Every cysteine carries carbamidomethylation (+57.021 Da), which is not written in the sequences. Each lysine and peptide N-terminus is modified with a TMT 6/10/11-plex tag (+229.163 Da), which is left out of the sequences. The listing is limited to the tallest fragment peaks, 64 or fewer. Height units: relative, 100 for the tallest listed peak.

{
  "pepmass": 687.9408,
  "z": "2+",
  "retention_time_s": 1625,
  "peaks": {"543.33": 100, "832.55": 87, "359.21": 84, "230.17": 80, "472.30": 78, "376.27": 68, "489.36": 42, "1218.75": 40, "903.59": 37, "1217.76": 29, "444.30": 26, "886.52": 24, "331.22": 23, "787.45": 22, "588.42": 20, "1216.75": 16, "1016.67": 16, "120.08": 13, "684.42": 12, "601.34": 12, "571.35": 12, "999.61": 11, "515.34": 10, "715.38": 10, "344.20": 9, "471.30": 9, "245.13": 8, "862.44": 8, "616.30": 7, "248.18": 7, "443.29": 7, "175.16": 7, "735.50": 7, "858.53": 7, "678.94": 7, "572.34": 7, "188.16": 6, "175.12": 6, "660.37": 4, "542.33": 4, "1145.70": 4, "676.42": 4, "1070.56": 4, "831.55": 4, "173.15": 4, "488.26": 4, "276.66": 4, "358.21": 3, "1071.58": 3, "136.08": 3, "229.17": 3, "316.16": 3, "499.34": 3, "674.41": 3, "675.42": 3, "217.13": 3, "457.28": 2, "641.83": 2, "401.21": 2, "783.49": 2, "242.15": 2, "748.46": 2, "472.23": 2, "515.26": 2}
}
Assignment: EIAPFVLK (0.99)
Theoretical neutral mass: 1373.8688 Da; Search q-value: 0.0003; Organism: Qipengyuania flava; Stretches of unproven order: none
Marked peaks: imm F (120.08); internal PF-CO (217.13); cleaved tag (230.17); internal PF (245.13); internal APF (316.16); a1+ (331.22); internal PFV (344.20); b1+ (359.21); y1+ (376.27); a2+ (444.30); internal PFVL (457.28); b2+ (472.30); y2+ (489.36); a3+ (515.34); b3+ (543.33); y3+ (588.42); p-H2O++ (678.94); y4+ (735.50); b5+ (787.45); y5+ (832.55); a6+ (858.53); b6+ (886.52); y6+ (903.59); b7+ (999.61); y7+ (1016.67)

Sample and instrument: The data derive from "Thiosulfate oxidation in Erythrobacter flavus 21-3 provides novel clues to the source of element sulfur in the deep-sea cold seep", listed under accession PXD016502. The sample is from Qipengyuania flava. Experimental condition: strain: 21-3; genome: CP032228; material: cells; genotype: wild type; medium: 2216E marine broth in artificial seawater. Digestion was done with trypsin. The instrument was Q Exactive Plus, and the fragmentation method was HCD.